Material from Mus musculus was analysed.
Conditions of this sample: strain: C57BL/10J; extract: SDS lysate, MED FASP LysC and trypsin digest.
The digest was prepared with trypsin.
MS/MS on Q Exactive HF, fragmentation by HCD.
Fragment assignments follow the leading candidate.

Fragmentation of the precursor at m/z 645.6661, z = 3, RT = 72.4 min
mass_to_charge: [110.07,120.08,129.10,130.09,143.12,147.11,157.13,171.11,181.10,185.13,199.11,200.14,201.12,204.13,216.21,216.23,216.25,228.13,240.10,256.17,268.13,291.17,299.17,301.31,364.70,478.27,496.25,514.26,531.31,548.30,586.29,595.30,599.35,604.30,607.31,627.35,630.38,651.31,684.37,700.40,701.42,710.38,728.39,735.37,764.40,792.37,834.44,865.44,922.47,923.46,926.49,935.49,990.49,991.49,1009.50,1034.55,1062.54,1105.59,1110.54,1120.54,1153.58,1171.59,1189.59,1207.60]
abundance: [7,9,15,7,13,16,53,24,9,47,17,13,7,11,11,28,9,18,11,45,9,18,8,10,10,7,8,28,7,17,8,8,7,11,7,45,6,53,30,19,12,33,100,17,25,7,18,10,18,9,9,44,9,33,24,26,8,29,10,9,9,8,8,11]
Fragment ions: 129.10 y1-H2O | 130.09 y1-NH3 | 147.11 y1 | 171.11 TP-CO internal | 181.10 TP-H2O internal | 199.11 TP internal | 201.12 SL internal | 204.13 y2 | 291.17 y3 | 364.70 b6(2+) | 496.25 b4-H2O | 514.26 b4 | 548.30 y6 | 595.30 y13-H2O(2+) | 599.35 a5 | 604.30 y13(2+) | 627.35 b5 | 651.31 y7 | 700.40 a6 | 710.38 b6-H2O | 728.39 b6 | 764.40 y8 | 865.44 y9 | 922.47 y10 | 926.49 b8 | 991.49 y11-H2O | 1009.50 y11 | 1110.54 y12 | 1153.58 b11-H2O | 1171.59 b11 | 1189.59 y13-H2O | 1207.60 y13
Ranking:
#1 RDLELTPTSGTLCGSLSGK [99%]
Calculated mass: 1933.9779 Da; Explained intensity: 54%; Bond coverage: 13 of 18; Species: Mus musculus; Stretches of unproven order: R1-E4, G14-L16
Apparently also in the isolation window: AIAVTVQEMVTK [z=2] - 185.13 b2 | 256.17 b3 | 478.27 y4 | 607.31 y5 | 735.37 y6 | 834.44 y7 | 935.49 y8 | 1034.55 y9 | 1105.59 y10